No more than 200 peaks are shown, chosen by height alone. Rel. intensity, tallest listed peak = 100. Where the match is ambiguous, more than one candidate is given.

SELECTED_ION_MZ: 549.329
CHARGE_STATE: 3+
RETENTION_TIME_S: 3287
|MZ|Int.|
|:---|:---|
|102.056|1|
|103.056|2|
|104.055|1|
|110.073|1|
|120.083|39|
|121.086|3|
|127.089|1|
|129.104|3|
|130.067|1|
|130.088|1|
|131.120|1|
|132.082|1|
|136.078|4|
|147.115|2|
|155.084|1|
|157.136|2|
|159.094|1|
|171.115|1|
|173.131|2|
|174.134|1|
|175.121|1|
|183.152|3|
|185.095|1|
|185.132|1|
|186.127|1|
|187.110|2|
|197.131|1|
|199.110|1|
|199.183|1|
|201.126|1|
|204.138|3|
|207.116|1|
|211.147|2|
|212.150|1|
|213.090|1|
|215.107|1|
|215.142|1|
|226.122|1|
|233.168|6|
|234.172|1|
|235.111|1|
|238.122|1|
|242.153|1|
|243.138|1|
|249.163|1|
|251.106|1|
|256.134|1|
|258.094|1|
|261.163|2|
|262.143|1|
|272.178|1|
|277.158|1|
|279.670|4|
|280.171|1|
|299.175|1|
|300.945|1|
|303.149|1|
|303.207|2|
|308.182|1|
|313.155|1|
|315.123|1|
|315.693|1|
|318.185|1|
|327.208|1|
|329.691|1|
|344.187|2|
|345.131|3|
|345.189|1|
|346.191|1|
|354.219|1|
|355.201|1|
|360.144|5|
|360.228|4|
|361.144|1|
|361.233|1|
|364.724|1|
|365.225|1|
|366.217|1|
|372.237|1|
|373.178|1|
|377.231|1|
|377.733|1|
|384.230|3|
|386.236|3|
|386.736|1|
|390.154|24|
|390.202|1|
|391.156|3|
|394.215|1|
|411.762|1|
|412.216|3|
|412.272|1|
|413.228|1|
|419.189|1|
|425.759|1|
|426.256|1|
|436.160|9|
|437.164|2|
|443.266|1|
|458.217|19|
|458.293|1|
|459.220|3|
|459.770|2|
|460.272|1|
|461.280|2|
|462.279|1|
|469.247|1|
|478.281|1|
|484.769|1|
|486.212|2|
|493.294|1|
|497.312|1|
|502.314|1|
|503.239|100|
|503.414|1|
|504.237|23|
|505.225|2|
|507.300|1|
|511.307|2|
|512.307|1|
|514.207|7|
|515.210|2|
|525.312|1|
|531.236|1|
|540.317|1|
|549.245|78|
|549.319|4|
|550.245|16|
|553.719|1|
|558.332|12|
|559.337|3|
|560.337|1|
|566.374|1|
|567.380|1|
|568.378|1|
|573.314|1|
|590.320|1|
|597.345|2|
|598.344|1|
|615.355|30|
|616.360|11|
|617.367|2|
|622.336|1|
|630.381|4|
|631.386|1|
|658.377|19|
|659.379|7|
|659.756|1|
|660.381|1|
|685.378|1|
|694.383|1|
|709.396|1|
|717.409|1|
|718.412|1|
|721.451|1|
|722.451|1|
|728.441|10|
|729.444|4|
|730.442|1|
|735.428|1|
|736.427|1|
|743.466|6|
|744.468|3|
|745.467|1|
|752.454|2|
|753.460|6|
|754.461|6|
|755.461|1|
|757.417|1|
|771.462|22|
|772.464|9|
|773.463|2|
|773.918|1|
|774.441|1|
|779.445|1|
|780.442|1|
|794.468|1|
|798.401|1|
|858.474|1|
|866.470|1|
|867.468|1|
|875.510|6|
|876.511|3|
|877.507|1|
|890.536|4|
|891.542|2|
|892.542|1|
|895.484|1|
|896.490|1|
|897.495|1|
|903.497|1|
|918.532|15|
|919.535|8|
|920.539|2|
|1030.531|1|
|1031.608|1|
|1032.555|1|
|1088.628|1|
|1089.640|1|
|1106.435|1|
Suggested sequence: RPIGSFIFLGPTGVGK [toss-up, 50%]; RPLGSFLFLGPTGVGK [toss-up, 50%]
I/L variants: identical fragment masses.
Assignments for the leading candidate: y1 147.115; y2 204.138; y3 303.207; y4 360.228; y5 461.280; y6 558.332; y6^2 279.670; y7 615.355; y7^2 308.182; y8 728.441; y8^2 364.724; y9 875.510; b5 511.307; b6 658.377; b6^2 329.691; b7 771.462; b7^2 386.236; b8 918.532; b8^2 459.770; y1-H2O 129.104; y1-NH3 130.088; y2-H2O 186.127; y2-NH3 187.110; y5-H2O 443.266; y6-H2O 540.317; y7-H2O 597.345; y7-H2O^2 299.175; b3-H2O^2 175.121; b5-H2O 493.294; b7-H2O^2 377.231; a6 630.381; a7 743.466; a8 890.536; GP-CO internal 127.089; GP internal 155.084; IG internal 171.115; PI-CO internal 183.152; PT internal 199.110; SF-CO internal 207.116; PI internal 211.147; FI-CO internal 233.168; SF internal 235.111; GPT-H2O internal 238.122; GPT internal 256.134; FI internal 261.163; GPTG internal 313.155; FLG internal 318.185; PIGS internal 355.201; Imm-F 120.083; Imm-F isotope 121.086; PI internal isotope 212.150; FI-CO internal isotope 234.172; y6^2 isotope 280.171; y4 isotope 361.233; b7-H2O^2 isotope 377.733; b7^2 isotope 386.736; b8^2 isotope 460.272; y5 isotope 462.279; b5 isotope 512.307; y6 isotope 559.337; y6 2nd isotope 560.337; y7-H2O isotope 598.344; y7 isotope 616.360; y7 2nd isotope 617.367; a6 isotope 631.386; b6 isotope 659.379; b6 2nd isotope 660.381; y8 isotope 729.444; y8 2nd isotope 730.442; a7 isotope 744.468; a7 2nd isotope 745.467; b7 isotope 772.464; b7 2nd isotope 773.463; y9 isotope 876.511; y9 2nd isotope 877.507; a8 isotope 891.542; a8 2nd isotope 892.542; b8 isotope 919.535; b8 2nd isotope 920.539
Further peaks fit a co-eluting peptide: VGALHGSLMYLLQDK, charge 3, m/z 548.97; its peaks: y2 262.143; y3 390.202; b5 478.281; b7 622.336; b8 735.428; y6 779.445; b9 866.470

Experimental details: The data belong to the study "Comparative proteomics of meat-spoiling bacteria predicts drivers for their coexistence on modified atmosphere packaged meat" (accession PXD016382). Sample conditions: material: bacterial cells; medium: meat simulation medium; time: exponential growth phase. Protein digestion was performed with trypsin. Peptides were fragmented with HCD and the spectra were recorded on Q Exactive HF-X.